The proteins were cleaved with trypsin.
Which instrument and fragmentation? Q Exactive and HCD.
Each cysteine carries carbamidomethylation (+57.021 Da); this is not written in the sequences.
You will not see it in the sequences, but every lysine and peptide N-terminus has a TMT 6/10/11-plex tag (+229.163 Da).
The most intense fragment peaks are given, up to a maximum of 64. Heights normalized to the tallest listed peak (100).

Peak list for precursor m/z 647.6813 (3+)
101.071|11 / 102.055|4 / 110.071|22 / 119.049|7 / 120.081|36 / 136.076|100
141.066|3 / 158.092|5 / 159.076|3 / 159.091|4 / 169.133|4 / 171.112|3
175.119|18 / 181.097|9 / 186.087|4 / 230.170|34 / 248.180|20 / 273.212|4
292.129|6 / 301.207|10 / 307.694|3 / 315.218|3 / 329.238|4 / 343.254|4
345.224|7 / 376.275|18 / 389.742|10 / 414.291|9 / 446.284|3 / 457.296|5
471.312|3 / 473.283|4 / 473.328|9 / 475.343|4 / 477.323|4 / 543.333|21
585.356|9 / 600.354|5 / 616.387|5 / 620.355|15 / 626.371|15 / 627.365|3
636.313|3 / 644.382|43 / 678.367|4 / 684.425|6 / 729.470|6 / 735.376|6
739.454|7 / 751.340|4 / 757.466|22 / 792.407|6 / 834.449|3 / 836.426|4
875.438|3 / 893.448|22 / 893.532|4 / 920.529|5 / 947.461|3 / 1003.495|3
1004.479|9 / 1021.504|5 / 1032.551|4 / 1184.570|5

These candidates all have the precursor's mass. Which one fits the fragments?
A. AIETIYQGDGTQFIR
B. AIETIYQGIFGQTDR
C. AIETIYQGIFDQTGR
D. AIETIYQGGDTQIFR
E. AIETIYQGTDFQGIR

E fits best. Series b and y, matched ions: 11 for A, 11 for B, 11 for C, 11 for D and 15 for E.

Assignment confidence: 99%
Identified fragments: 101.071: imm(Q), 102.055: imm(E), 120.081: imm(F), 136.076: imm(Y), 141.066: int(GT-H2O), 158.092: y1-NH3, 159.076: int(GT), 171.112: int(GI), 175.119: y1, 186.087: int(QG), 230.170: whole tag, 273.212: a1, 292.129: int(YQ), 301.207: b1, 345.224: y3, 414.291: b2, 473.283: y4, 543.333: b3, 616.387: a4, 620.355: y5, 626.371: b4-H2O, 644.382: b4, 729.470: a5, 735.376: y6, 739.454: b5-H2O, 757.466: b5, 836.426: y7, 875.438: y8-H2O, 893.448: y8, 920.529: b6, 1003.495: y9-H2O, 1004.479: y9-NH3, 1021.504: y9, 1184.570: y10